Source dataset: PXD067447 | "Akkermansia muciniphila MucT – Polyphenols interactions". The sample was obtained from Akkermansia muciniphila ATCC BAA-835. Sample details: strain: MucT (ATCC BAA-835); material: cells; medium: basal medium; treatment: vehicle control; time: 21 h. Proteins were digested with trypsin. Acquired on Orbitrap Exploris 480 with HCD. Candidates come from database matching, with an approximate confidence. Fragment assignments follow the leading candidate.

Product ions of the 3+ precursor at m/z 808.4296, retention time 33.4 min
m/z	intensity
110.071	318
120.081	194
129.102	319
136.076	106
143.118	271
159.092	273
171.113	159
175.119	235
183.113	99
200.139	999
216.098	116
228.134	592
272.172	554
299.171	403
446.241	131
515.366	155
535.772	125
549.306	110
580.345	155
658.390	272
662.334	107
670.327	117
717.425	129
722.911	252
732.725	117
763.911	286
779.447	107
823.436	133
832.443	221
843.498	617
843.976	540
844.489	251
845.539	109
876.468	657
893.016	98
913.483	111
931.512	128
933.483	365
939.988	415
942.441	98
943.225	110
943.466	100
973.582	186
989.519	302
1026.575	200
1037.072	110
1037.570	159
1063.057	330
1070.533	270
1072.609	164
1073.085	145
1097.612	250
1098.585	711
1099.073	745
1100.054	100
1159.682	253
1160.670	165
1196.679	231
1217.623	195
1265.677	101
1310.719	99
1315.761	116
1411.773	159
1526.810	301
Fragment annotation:
m/z 200.139: a2
m/z 1098.585: y19++
m/z 876.468: y7
m/z 228.134: b2
m/z 939.988: y16++
m/z 299.171: b3
m/z 933.483: y8
m/z 1063.057: y18++
m/z 110.071: imm. H
m/z 989.519: y17++
m/z 1526.810: y13
m/z 763.911: y13++
m/z 1070.533: y9
m/z 175.119: y1
m/z 832.443: y14++
m/z 1217.623: y10
m/z 120.081: imm. F
m/z 823.436: y14-H2O++
m/z 446.241: b4
m/z 535.772: y9++
m/z 216.098: SQ internal
m/z 662.334: y5
Rank 1: NIAFVSQHPVLFHGTIMENIR (confident)
Matched intensity: 46%
Protein: ABC transporter related (Amuc_0156, B2ULV6)
Organism: Akkermansia muciniphila
Neutral mass: 2422.267 Da
Stretches of unproven order: N1-I2, S6-Q7, P9-L11, T15-I16, M17-I20